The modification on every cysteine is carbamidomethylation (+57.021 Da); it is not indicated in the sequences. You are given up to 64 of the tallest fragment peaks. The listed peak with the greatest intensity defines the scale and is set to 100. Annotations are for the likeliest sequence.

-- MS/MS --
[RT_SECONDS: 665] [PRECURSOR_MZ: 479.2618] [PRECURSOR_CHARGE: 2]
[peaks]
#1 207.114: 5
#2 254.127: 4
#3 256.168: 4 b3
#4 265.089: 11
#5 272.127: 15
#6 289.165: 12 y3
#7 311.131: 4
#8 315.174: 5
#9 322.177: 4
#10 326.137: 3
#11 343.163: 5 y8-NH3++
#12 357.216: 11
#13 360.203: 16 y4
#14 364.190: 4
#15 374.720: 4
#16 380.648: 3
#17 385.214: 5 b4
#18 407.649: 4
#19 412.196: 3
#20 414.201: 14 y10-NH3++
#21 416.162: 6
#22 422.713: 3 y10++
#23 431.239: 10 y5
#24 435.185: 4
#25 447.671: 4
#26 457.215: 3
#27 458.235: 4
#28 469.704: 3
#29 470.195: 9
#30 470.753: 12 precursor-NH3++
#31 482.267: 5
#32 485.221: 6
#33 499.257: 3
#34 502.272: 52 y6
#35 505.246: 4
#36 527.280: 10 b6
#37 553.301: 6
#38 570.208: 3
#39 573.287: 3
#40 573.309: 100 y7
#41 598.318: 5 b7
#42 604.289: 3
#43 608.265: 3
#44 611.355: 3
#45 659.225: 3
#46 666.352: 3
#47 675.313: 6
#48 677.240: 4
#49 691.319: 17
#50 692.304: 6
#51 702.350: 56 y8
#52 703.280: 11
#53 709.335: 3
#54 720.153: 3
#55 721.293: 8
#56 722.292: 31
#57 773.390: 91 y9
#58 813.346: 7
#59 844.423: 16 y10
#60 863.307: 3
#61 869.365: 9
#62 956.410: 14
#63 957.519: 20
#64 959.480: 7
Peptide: LAAEAAAAGGR, probability 0.99
Modified residues: none
Chemical formula: C39H68N14O14
Matched intensity: 57%
Bonds covered: 8 of 10
From protein: Calcineurin-like phosphoesterase domain-containing protein (CHLRE_17g718800v5, A0A2K3CQ45)
Order not fixed by the main ion series: G9-R11

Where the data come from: Digestion was done with trypsin. Source instrument: Q Exactive.